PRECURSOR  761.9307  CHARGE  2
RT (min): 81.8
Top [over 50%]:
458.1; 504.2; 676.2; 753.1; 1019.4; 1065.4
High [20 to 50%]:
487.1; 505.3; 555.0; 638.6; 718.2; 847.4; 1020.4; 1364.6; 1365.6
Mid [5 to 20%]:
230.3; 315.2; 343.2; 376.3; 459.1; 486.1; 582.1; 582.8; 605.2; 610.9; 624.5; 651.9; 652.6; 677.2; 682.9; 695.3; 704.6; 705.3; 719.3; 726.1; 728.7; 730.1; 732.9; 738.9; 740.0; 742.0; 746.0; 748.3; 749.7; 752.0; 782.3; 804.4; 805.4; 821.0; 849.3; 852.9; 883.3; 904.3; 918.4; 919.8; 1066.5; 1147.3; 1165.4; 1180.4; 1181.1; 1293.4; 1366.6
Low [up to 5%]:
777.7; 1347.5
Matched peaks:
mz,ion
376.3,y1
504.2,y2
676.2,y4
805.4,y5
918.4,y6
1065.4,y7
1180.4,y8
343.2,b1
458.1,b2
605.2,b3
718.2,b4
847.4,b5
904.3,b6
1019.4,b7
1147.3,b8
486.1,y2-H2O
315.2,a1
753.1,precursor-H2O++
459.1,b2 13C
505.3,y2 13C
677.2,y4 13C
719.3,b4 13C
1020.4,b7 13C
1066.5,y7 13C
First choice: (tmt)-LDFLEGDQK(tmt), 99%
PTMs: a TMT 6/10/11-plex tag on the N-terminus and a TMT 6/10/11-plex tag on K9
Monoisotopic mass: 1521.8445 Da
Precursor error: +1.6 ppm
Bonds covered: 8 of 8
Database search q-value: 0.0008
Taxon: Homo sapiens
Residues whose order the peaks leave open: none

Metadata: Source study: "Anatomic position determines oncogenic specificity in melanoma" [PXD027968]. Origin (species): Homo sapiens. Sample details: strain: WM3918; material: melanoma cells; genotype: CRKL overexpression; extract: anti-V5 immunoprecipitation; multiplexed groups: V5-tagged CRKL bait (6 replicates) and untagged CRKL control (5 replicates). Protease for the digest: trypsin. The fragmentation method was CID, and the measurements were made on Orbitrap Fusion Lumos. The fragment scans are low resolution (about ±0.5 m/z).